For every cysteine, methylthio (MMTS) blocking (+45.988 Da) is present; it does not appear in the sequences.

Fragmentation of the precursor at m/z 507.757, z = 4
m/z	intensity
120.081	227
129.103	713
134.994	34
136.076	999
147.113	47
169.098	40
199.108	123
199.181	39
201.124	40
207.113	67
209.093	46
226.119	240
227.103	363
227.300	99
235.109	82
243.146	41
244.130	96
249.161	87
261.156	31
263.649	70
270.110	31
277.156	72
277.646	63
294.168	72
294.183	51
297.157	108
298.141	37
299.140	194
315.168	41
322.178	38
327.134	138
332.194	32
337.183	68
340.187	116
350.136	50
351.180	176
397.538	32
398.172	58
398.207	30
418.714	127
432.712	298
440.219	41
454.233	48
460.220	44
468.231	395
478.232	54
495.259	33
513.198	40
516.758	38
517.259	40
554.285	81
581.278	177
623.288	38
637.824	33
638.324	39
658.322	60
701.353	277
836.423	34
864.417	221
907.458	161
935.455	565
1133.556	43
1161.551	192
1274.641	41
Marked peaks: no assignments
Sequences that fit: not identified

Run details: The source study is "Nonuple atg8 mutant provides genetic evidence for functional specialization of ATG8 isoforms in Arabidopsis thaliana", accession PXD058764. The sample analysed here came from Arabidopsis thaliana. Conditions of this sample: strain: Col-0; material: seedlings, 7-day-old; extract: streptavidin pull-down of biotinylated proteins, on-bead trypsin digest. Cleaved with trypsin. Setup: Orbitrap Exploris 480, HCD.